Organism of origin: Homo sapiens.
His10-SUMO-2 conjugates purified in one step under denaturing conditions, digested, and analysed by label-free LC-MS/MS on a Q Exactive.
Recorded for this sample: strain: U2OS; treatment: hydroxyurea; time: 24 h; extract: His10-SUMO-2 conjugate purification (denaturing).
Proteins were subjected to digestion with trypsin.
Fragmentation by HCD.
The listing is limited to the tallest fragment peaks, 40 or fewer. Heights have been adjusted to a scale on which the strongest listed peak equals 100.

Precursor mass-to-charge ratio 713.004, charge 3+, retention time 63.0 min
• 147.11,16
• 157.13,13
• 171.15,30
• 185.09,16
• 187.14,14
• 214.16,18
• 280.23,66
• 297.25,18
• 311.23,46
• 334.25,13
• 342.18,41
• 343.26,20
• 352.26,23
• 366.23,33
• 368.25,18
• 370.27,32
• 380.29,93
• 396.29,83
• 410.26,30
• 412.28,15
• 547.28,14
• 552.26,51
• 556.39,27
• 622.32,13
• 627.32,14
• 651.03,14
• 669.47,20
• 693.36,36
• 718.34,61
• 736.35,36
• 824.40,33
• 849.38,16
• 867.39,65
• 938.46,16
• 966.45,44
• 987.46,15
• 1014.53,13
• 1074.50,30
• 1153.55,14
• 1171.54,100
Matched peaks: 147.11 y1+; 622.32 y6+; 693.36 y7+; 824.40 y8+; 987.46 y9+; 1074.50 y10+; 1171.54 y11+; 552.26 b5+; 736.35 b7+; 867.39 b8+; 966.45 b9+; 718.34 b7-H2O+; 849.38 b8-H2O+; 938.46 a9+; 185.09 int. PS
Interpretation: HSMPVPSMVPSYMAMTTAAK
Confidence: 99%
Monoisotopic mass: 2135.9876 Da | Explained intensity: 43% | Cleavages seen: 10 of 19 | From protein: Kinesin-like protein KIF18A (KIF18A, Q8NI77) | Stretches of unproven order: H1-V5, P6-S7, M15-A19